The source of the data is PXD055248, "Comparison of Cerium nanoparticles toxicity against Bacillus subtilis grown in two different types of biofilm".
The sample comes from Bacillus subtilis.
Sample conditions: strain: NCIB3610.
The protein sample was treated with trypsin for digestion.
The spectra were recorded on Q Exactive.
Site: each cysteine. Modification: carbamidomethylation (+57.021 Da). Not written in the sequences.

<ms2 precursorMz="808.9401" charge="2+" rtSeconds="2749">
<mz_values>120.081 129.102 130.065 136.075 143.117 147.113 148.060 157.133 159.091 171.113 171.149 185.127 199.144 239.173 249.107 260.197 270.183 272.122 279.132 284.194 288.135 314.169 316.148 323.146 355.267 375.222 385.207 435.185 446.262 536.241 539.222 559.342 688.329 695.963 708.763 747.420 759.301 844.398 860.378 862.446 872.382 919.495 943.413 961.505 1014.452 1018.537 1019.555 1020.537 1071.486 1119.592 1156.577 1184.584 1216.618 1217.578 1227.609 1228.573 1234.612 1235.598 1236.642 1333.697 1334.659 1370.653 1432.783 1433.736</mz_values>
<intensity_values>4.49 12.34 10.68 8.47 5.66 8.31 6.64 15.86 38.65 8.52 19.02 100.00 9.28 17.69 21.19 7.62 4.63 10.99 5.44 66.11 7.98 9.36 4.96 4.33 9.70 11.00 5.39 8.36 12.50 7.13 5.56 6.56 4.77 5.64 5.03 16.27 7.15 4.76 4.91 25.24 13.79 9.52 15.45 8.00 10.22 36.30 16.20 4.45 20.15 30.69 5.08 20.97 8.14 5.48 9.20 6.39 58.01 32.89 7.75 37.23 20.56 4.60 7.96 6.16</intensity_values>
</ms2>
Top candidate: IAVVDTGVDSTLADLK
Conf.: 0.99
PTMs: none; Molecular formula: C70H121N17O26; Calculated mass: 1615.8669 Da; Bonds covered: 13 of 15; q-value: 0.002; Residues the ladder does not order: I1-A2, S10-T11
Marked peaks: 129.10 y1-H2O; 143.12 int. AV-CO; 147.11 y1; 157.13 a2; 171.11 int. AV; 171.15 int. VV-CO; 185.13 b2; 199.14 int. VV; 260.20 y2; 272.12 int. GVD; 284.19 b3; 314.17 int. VVD; 316.15 int. VDT; 375.22 y3; 385.21 int. AVVD; 446.26 y4; 559.34 y5; 747.42 y7; 862.45 y8; 961.51 y9; 1018.54 y10; 1119.59 y11; 1216.62 y12-H2O; 1217.58 y12-NH3; 1234.61 y12; 1333.70 y13